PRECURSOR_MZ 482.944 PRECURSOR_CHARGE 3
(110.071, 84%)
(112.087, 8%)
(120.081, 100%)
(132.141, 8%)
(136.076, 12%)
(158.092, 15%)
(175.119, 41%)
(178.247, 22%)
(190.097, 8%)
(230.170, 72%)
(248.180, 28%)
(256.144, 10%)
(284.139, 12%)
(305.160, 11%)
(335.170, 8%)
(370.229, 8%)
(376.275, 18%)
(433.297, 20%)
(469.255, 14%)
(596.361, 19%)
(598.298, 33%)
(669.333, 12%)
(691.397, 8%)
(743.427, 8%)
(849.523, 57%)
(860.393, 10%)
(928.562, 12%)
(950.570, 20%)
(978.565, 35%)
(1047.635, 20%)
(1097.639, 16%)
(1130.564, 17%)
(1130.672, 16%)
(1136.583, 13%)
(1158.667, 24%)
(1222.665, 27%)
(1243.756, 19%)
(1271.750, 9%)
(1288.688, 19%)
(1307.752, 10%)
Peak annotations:
m/z 112.087: immonium R-NH3
m/z 120.081: immonium F
m/z 158.092: y1-NH3
m/z 175.119: y1
m/z 230.170: tag ion
m/z 305.160: y2-NH3
m/z 469.255: y3
m/z 598.298: y4
m/z 849.523: b3
m/z 860.393: y6
m/z 950.570: a4
m/z 978.565: b4
Shortlist:
- (+229.16)-K(+229.16)FDEFFR (prob. 0.98)
Modified residues: a TMT 6/10/11-plex tag on the N-terminus and a TMT 6/10/11-plex tag on K1; Formula: C64[13C]8H105N13[15N]2O16; Calculated monoisotopic mass: 1445.8073 Da; Backbone bonds with an ion: 4 of 6; Source protein: Glypican-6 (GPC6, Q9Y625); Position in protein: 104-110; Measured neutral mass: 1445.810 Da; Residues the ladder does not order: F2-D3

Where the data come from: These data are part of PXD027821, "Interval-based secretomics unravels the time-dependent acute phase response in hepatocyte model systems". The sample was taken from Homo sapiens. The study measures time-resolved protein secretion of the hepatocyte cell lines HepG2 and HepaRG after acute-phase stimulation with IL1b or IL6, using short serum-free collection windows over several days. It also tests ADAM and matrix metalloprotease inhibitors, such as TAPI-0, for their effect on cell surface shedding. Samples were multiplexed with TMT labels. Experimental condition: material: secretome (cell culture supernatant). The peptides result from digestion with trypsin. The mass spectrometer used for acquisition was Q Exactive.